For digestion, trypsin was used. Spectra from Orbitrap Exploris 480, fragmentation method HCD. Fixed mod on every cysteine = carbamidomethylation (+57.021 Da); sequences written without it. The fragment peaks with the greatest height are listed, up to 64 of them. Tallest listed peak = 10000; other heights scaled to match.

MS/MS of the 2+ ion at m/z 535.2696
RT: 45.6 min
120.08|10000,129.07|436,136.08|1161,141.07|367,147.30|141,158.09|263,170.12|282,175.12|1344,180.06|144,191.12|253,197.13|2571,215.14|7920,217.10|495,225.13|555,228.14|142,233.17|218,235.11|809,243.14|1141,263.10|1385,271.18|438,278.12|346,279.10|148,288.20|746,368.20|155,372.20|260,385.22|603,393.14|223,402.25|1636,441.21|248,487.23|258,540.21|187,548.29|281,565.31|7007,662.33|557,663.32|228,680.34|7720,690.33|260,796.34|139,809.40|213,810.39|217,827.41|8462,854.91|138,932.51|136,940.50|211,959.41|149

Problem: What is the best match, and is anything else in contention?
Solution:
1. ELFDYNLR | confident

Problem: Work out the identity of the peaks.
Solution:
120.08  Imm-F
827.41  y_6
215.14  a_2
680.34  y_5
565.31  y_4
402.25  y_3
263.10  int FD
175.12  y_1
136.08  Imm-Y
243.14  b_2
235.11  int FD-CO
288.20  y_2
385.22  y_3-NH3
662.33  y_5-H2O
225.13  b_2-H2O
271.18  y_2-NH3
278.12  int YN
548.29  y_4-NH3
158.09  y_1-NH3
372.20  b_3-H2O
487.23  b_4-H2O
663.32  y_5-NH3
393.14  int DYN
810.39  y_6-NH3
809.40  y_6-H2O
940.50  y_7
540.21  int FDYN
279.10  int DY
228.14  int NL

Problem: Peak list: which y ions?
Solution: y1, y2, y3, y4, y5, y6 and y7.